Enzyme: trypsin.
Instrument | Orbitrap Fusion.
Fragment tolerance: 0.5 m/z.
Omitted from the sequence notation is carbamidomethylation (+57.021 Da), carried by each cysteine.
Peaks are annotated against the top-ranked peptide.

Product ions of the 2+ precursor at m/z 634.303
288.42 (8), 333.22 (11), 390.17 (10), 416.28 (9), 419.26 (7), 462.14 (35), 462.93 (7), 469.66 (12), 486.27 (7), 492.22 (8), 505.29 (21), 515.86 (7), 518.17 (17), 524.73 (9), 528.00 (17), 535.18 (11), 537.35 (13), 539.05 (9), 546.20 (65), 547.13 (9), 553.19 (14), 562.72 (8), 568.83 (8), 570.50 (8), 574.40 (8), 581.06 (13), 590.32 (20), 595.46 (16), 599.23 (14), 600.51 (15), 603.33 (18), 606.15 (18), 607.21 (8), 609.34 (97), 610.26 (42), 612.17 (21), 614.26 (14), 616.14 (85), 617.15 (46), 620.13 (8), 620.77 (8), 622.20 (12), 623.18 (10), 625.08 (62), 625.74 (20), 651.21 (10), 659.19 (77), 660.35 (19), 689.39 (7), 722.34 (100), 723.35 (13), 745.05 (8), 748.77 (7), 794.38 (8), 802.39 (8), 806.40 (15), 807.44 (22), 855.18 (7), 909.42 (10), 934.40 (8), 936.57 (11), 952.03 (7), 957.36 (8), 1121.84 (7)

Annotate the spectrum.
ion	m/z
y3	333.22
y4	462.14
y5	609.34
y6	722.34
y8++	505.29
b4	546.20
b5	659.19
b6	806.40
a4	518.17
precursor-H2O++	625.08
b4 isotope	547.13
y5 isotope	610.26
b5 isotope	660.35
y6 isotope	723.35

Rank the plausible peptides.
[Gln->pyro-Glu]-QFTWLFEDAK
Chance of being right: 98%